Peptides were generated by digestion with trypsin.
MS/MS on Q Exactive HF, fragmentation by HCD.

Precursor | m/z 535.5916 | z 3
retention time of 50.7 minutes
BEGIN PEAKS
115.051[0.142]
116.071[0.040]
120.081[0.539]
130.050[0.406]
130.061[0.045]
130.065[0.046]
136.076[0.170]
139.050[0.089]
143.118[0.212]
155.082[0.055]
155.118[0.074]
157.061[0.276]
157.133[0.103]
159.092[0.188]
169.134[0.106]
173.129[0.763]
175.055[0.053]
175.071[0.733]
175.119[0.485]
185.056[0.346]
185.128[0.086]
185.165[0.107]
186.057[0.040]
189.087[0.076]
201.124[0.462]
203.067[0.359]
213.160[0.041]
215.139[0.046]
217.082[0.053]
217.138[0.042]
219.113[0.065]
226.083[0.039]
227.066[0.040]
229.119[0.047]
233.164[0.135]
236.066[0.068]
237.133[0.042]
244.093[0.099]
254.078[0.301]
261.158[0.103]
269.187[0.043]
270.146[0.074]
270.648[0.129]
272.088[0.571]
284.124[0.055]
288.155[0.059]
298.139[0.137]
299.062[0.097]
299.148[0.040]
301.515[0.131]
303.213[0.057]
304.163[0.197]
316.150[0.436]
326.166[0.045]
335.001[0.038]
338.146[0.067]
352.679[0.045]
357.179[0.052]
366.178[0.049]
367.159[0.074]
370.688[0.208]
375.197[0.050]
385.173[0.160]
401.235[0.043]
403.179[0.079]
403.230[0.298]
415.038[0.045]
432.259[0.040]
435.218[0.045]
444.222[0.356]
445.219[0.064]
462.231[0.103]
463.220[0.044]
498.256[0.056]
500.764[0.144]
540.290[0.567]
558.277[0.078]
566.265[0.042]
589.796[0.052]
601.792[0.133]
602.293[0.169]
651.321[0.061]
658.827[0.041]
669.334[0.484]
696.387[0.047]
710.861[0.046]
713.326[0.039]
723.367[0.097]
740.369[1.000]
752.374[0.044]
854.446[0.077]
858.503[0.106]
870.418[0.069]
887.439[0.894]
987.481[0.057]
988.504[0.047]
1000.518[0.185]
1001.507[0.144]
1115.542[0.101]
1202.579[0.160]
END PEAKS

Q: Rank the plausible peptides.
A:
  DSSLSDLFAEHVER: 0.99

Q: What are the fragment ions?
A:
120.081 immonium F
173.129 int. SL-CO
175.071 a2
175.119 y1
185.056 b2-H2O
186.057 b2-H2O isotope
201.124 int. SL
203.067 b2
219.113 int. FA
229.119 int. DL
233.164 int. LF-CO
237.133 int. HV
261.158 int. LF
270.146 int. SSL-H2O
270.648 y4(2+)
272.088 b3-H2O
288.155 int. SSL
298.139 int. LSD-H2O
304.163 y2
316.150 int. LSD
326.166 y5-H2O(2+)
338.146 int. AEH
366.178 int. EHV
370.688 y6(2+)
385.173 b4-H2O
403.179 b4
403.230 y3
435.218 y7-H2O(2+)
444.222 y7(2+)
463.220 int. SDLF
500.764 y8(2+)
540.290 y4
558.277 y9(2+)
601.792 y10(2+)
602.293 y10(2+) isotope
651.321 y5-H2O
669.334 y5
740.369 y6
870.418 y7-NH3
887.439 y7
1000.518 y8
1115.542 y9
1202.579 y10

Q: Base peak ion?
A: The signal at m/z 740.369 corresponds to y6, namely the last 6 residues (AEHVER), charge 1+.